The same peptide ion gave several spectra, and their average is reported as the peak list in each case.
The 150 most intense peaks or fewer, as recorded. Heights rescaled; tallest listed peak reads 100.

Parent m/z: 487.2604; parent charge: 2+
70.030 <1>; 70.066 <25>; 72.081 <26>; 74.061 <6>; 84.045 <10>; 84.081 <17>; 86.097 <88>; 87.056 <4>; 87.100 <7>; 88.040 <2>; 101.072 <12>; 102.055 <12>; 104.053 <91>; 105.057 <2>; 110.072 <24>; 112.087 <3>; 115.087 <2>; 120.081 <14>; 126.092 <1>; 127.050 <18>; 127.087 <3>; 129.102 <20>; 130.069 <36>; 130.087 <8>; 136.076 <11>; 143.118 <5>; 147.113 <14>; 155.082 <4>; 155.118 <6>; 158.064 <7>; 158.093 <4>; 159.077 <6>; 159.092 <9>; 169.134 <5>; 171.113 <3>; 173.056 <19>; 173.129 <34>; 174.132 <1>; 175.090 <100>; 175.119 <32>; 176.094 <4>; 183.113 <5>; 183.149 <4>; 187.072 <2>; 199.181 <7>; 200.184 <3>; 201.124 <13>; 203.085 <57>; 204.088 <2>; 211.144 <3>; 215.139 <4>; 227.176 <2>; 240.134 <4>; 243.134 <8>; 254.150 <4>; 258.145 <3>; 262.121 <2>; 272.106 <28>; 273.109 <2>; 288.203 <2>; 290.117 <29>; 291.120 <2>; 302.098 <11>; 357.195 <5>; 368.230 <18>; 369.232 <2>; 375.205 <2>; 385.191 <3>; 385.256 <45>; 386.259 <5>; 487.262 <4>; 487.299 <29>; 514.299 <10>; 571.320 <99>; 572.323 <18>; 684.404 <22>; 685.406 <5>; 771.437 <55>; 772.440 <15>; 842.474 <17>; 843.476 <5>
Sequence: MASLGEPLR (near certain)
Mods: none
Chemical formula: C41H72N12O13S
Monoisotopic mass: 972.5063 Da
Matched intensity: 72%
Species: Escherichia coli
Interpreted peaks:
175.119	y1
288.203	y2
385.256	y3
514.299	y4
571.320	y5
684.404	y6
771.437	y7
842.474	y8
203.085	b2
290.117	b3
158.093	y1-NH3
368.230	y3-NH3
272.106	b3-H2O
385.191	b4-H2O
175.090	a2
262.121	a3
487.262	prec++
143.118	internal LG-CO
159.077	internal AS
171.113	internal LG
173.129	internal SL-CO
183.113	internal SL-H2O
183.149	internal PL-CO
187.072	internal GE
201.124	internal SL
211.144	internal PL
240.134	internal SLG-H2O
258.145	internal SLG
70.066	imm. P
84.045	imm. E-H2O
86.097	imm. L/I
102.055	imm. E
104.053	imm. M
112.087	imm. R-NH3
87.100	imm. L/I 13C
105.057	imm. M 13C
174.132	internal SL-CO 13C
176.094	a2 13C
204.088	b2 13C
273.109	b3-H2O 13C
291.120	b3 13C
369.232	y3-NH3 13C
386.259	y3 13C
572.323	y5 13C
685.406	y6 13C
772.440	y7 13C
843.476	y8 13C

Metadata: The sample comes from Escherichia coli. Fragmentation | HCD.